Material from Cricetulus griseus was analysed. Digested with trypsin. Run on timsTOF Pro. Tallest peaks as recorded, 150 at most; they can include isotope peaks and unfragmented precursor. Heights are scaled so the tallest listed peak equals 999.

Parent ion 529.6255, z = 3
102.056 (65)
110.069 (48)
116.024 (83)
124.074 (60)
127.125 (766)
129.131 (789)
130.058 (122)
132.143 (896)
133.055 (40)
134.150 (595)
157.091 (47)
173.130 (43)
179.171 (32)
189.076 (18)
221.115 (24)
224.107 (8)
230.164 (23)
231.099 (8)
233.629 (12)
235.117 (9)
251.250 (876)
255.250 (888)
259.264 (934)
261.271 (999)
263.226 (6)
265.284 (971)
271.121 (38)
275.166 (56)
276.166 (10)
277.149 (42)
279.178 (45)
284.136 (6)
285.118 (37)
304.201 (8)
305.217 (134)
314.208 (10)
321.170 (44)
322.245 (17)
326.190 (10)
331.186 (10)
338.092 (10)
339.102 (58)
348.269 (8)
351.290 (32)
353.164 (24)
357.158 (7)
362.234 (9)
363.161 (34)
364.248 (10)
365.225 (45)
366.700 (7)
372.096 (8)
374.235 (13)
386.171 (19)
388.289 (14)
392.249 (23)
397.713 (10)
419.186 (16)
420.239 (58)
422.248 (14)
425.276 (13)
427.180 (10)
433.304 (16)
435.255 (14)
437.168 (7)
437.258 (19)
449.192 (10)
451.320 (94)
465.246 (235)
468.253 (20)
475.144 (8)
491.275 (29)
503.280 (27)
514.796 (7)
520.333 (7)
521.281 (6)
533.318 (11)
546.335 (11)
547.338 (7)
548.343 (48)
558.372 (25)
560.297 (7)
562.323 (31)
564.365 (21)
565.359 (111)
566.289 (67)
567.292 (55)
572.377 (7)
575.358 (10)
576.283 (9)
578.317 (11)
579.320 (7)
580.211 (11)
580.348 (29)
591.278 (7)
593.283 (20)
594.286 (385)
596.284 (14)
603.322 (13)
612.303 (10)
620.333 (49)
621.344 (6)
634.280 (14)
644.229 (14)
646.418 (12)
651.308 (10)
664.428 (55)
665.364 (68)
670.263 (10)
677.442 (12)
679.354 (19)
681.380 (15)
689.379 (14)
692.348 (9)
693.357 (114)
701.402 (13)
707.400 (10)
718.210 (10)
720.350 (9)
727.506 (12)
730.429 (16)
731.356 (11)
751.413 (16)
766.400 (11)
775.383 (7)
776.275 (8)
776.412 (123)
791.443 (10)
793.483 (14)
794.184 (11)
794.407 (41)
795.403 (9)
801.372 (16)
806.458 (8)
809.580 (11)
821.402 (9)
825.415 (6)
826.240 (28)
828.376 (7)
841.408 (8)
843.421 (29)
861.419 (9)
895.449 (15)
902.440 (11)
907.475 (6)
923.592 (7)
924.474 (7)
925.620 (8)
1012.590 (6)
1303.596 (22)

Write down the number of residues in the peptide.
Number of residues: 8.

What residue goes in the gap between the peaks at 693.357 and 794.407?
Observed 101.050, residue mass 101.048, matched to threonine (T).

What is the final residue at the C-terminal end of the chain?
Lysine, K.

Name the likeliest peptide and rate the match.
[TMTpro]-C[Carbamidomethyl]EVTEVNK[TMTpro] (confident, 99%)

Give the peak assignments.
102.056: imm E | 127.125: reporter | 129.131: reporter | 132.143: reporter | 134.150: reporter | 305.217: intact tag | 437.258: a1 | 451.320: y1 | 465.246: b1 | 548.343: y2-NH3 | 565.359: y2 | 566.289: a2 | 576.283: b2-H2O | 594.286: b2 | 646.418: y3-H2O | 664.428: y3 | 665.364: a3 | 693.357: b3 | 793.483: y4 | 794.407: b4 | 795.403: b4 isotope

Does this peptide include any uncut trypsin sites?
Zero.

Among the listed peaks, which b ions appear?
b1, b2, b3 and b4.